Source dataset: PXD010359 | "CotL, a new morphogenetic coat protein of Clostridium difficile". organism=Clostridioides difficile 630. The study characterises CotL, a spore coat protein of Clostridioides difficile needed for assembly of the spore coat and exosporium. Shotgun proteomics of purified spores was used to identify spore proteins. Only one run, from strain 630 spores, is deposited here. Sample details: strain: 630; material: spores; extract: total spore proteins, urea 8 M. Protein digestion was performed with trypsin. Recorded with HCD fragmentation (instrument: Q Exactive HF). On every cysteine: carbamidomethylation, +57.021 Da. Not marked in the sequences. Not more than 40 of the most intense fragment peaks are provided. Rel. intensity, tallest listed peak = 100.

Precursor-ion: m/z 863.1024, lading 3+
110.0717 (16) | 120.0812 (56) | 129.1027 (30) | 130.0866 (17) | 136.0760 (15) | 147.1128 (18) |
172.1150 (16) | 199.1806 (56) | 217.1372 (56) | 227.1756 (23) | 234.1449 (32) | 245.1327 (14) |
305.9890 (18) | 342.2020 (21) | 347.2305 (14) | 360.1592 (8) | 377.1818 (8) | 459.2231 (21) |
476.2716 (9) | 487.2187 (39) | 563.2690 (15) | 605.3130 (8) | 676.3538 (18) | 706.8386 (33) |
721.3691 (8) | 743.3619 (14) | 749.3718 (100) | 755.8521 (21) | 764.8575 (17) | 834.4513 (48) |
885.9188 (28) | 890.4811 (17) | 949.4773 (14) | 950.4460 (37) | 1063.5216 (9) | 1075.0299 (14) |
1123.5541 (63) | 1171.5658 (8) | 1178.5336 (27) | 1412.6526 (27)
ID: LLDPPLHEFLPHDDETIEELSK - very high
Formula: C117H179N27O39; Calculated monoisotopic mass: 2586.2853 Da; Error: +0.0 ppm; Intensity explained: 54%; Backbone bonds with an ion: 11 of 21; Protein match: Pyruvate, phosphate dikinase (ppdK, Q181Z4); Position in protein: 619-640; Protein's organism: Clostridioides difficile; Observed mass: 2586.285 Da
What each peak is:
y(1)	147.1128
y(2)	234.1449
y(3)	347.2305
y(4)	476.2716
y(5)	605.3130
y(9)	1063.5216
y(10)	1178.5336
y(12)	1412.6526
y(18)^2	1075.0299
y(19)^2	1123.5541
y(19)^3	749.3718
b(2)	227.1756
b(3)	342.2020
y(1)-H2O	129.1027
y(1)-NH3	130.0866
a(2)	199.1806
internal-PPLHEF	721.3691
imm. H	110.0717
imm. F	120.0812